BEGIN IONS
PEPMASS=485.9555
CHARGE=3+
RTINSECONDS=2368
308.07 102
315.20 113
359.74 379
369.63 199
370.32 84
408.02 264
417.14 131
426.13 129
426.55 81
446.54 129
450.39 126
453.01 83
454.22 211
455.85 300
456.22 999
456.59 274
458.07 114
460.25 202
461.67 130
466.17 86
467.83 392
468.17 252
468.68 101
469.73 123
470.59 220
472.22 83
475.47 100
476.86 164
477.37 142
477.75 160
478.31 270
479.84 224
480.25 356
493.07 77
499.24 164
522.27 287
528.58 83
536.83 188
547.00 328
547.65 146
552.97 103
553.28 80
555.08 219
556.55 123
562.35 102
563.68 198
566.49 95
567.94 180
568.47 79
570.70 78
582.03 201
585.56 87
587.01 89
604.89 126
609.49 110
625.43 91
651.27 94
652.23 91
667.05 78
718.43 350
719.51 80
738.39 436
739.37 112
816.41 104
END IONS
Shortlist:
  (+304.21)-SC(+57.02)VSPVK(+304.21)A	90%
PTMs: a TMTpro tag on the N-terminus, carbamidomethylation on C2 and a TMTpro tag on K7
Chemical formula: C51[13C]14H112N12[15N]4O18S
Mass error: +2.4 ppm
Backbone bonds with an ion: 4 of 7
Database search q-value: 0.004
Neutral mass: 1454.845 Da
What each peak is: 522.27 = y2, 718.43 = y4, 359.74 = y4(2+), 453.01 = y6(2+), 651.27 = b3, 738.39 = b4, 369.63 = b4(2+), 467.83 = b6(2+), 480.25 = prec-18(3+), 719.51 = y4 iso1, 739.37 = b4 iso1

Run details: The sample was obtained from Macaca mulatta. Conditions of this sample: run type: fraction series; material: seminal fluid; mixed conditions: pre-THC, moderate THC, heavy THC and post-discontinuation samples plus pooled reference. Protein cleavage by trypsin. Instrument of acquisition: Orbitrap Fusion. Fragment masses are of low resolution, good to about 0.5 m/z.